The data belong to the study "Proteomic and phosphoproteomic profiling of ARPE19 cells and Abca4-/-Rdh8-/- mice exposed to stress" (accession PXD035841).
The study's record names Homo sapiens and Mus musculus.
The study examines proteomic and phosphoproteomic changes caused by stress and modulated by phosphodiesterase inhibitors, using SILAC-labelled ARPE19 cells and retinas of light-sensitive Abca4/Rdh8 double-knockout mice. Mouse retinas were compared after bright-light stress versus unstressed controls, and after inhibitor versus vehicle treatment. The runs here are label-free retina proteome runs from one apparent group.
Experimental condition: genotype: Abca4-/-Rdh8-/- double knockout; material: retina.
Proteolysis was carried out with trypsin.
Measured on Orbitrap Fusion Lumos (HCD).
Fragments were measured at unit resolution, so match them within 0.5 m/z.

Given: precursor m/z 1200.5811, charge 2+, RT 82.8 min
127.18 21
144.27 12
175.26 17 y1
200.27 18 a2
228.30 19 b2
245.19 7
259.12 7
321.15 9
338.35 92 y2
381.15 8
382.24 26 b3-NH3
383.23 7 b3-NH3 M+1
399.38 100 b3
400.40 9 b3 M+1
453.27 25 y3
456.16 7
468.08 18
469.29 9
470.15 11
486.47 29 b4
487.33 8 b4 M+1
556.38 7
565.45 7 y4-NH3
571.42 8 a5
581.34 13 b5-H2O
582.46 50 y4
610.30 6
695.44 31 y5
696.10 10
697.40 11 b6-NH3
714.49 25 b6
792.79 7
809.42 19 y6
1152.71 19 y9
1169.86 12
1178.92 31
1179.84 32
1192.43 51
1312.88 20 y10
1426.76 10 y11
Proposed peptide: NLK(carb)SLDLFNC(cam)EITNLEDYR (probable, 90%)
Modified residues: carbamylation on K3 and carbamidomethylation on C10 | Calculated monoisotopic mass: 2399.1427 Da | Cleavages seen: 13 of 18 | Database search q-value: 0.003